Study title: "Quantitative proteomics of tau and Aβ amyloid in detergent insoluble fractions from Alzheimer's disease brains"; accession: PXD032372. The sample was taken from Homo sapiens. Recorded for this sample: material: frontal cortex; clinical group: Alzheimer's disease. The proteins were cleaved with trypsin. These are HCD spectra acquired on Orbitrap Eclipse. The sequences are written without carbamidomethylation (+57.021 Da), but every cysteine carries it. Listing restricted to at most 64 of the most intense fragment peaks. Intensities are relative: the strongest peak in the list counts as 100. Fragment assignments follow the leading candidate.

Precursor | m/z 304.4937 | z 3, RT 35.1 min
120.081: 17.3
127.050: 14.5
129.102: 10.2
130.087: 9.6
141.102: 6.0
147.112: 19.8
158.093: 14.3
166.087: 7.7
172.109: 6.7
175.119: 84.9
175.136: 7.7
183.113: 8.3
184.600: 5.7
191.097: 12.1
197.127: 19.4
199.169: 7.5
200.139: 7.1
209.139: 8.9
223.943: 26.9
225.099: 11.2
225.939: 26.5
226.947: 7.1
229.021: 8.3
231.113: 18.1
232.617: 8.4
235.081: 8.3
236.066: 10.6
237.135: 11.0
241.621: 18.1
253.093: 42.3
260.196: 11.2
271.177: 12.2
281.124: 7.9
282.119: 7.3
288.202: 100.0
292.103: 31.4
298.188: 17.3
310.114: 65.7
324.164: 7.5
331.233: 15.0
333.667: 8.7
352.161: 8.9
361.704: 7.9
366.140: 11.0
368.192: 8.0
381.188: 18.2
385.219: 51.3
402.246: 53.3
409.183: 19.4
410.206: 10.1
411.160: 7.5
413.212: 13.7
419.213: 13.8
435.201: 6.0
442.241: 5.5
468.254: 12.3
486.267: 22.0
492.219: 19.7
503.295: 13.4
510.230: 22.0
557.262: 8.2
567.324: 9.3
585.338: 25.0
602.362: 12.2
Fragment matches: y1+ +R = 175.119, y2+ +L = 288.202, y3+ +N = 402.246, y4+ +T = 503.295, y5+ +V = 602.362, b3+ +GDH = 310.114, b4+ +V = 409.183, b5+ +T = 510.230, y1-NH3+ = 158.093, y2-NH3+ = 271.177, y3-NH3+ = 385.219, y4-NH3+ = 486.267, y5-NH3+ = 585.338, y6-NH3++ = 361.704, y7-NH3++ = 419.213, b3-H2O+ = 292.103, b5-H2O+ = 492.219, a3+ = 282.119, a4+ = 381.188, internal-HV-CO = 209.139, internal-DH-CO = 225.099, internal-HV = 237.135, internal-DH = 253.093, internal-DHV = 352.161
Peptide call: GDHVTNLR 99%
Chemical formula: C37H62N14O13; Monoisotopic mass: 910.4621 Da; Precursor mass error: -3.1 ppm; Intensity explained: 60%; Bonds covered: 5 of 7; Species: Homo sapiens; Measured neutral mass: 910.459 Da